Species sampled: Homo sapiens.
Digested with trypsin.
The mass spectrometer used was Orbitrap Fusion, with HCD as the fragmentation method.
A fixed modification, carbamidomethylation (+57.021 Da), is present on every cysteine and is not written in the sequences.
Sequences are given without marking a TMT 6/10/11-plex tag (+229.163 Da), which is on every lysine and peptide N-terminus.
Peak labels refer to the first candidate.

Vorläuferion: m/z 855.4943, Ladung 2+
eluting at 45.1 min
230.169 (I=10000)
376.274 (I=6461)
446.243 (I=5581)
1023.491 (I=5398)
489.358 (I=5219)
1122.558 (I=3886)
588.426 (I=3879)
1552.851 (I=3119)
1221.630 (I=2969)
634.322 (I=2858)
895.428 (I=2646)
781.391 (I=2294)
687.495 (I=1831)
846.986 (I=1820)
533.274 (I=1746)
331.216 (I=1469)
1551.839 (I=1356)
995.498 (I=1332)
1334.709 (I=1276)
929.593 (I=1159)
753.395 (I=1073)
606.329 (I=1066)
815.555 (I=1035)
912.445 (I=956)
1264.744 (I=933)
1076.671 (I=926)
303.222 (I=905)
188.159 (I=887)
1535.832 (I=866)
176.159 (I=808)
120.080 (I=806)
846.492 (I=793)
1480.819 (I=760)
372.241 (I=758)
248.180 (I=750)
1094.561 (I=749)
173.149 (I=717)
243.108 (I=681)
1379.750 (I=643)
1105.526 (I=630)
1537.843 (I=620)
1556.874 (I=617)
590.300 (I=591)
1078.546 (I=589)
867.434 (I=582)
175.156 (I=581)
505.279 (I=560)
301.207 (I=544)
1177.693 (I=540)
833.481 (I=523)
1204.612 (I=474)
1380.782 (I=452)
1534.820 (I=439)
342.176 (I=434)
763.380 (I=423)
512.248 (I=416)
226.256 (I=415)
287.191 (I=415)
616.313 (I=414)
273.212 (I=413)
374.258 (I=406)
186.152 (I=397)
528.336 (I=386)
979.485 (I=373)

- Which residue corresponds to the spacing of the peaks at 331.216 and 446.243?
  The two peaks differ by 115.027; this matches asparagine (N) with deamidation, residue mass 115.027.

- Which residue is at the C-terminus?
  Lysine (K)

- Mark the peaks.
  120.080  F immonium
230.169  cleaved tag
243.108  internal NQ
303.222  a1
331.216  b1
342.176  internal NQV
376.274  y1
446.243  b2
489.358  y2
505.279  a3
533.274  b3
588.426  y3
606.329  a4
616.313  b4-H2O
634.322  b4
687.495  y4
753.395  a5
763.380  b5-H2O
781.391  b5
815.555  y5
846.492  precursor-H2O 2+
846.986  precursor-NH3 2+
867.434  a6
895.428  b6
929.593  y6
995.498  a7
1023.491  b7
1076.671  y7
1094.561  a8
1105.526  b8-NH3
1122.558  b8
1221.630  b9
1264.744  y9
1334.709  b10

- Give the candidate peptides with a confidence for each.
    TN(+0.98)STFNQVVLK: 99%

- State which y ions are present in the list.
  y1, y2, y3, y4, y5, y6, y7 and y9.

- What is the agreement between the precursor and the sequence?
  That is an error of -1.5 ppm, since the calculated m/z is 855.4955.